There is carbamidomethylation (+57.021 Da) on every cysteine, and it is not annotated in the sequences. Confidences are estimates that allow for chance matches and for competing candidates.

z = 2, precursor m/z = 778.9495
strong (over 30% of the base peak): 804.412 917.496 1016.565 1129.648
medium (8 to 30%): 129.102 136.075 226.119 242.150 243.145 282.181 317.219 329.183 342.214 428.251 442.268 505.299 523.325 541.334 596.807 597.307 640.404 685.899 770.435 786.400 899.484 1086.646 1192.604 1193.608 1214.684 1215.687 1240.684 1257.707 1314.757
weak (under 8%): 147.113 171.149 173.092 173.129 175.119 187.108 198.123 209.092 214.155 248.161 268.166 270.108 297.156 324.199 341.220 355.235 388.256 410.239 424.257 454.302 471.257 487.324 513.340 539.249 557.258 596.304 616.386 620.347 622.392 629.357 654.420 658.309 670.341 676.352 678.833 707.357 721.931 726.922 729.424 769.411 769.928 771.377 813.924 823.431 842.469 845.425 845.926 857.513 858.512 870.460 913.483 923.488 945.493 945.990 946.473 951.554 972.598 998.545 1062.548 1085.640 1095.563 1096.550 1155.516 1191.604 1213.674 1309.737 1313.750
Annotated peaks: 147.11 y1, 248.16 y2, 505.30 y4, 707.36 y6, 804.41 y7, 917.50 y8, 1016.57 y9, 1129.65 y10, 1257.71 y11, 629.36 y11++, 685.90 y12++, 187.11 b2, 428.25 b4, 541.33 b5, 640.40 b6, 1309.74 b12, 129.10 y1-H2O, 786.40 y7-H2O, 899.48 y8-H2O, 998.55 y9-H2O, 1240.68 y11-NH3, 620.35 y11-H2O++, 282.18 b3-H2O, 410.24 b4-H2O, 523.33 b5-H2O, 622.39 b6-H2O, 513.34 a5, 770.44 prec-NH3++, 214.16 internal IQ-CO, 242.15 internal IQ, 329.18 internal SIQ, 341.22 internal QIV, 355.24 internal IQI, 442.27 internal SIQI, 454.30 internal IQIV, 557.26 internal PSDKE, 658.31 internal PSDKET
Possible sequences: {"VSIQIVLPSDKETK": 0.99}
Mods: none
Chemical formula: C69H121N17O23
Explained intensity: 59%
Cleavages seen: 10 of 13
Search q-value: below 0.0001
Source protein: SOUL heme-binding family protein (KIW84_010657, A0A9D5BA31)
Organism: Pisum sativum
Neutral mass: 1555.884 Da
Order not fixed by the main ion series: V1-S2, S9-D10, K11-E12

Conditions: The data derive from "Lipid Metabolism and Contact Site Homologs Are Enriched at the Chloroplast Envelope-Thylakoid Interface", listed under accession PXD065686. The sample comes from Lathyrus oleraceus. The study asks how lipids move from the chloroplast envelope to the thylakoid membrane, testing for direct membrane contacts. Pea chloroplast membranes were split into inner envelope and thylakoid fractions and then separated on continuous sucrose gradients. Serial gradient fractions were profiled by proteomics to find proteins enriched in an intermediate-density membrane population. Sample conditions: material: chloroplast membrane fraction; extract: sucrose gradient membrane fraction, in-gel tryptic digest. Proteins were digested with trypsin. The instrument was Orbitrap Eclipse.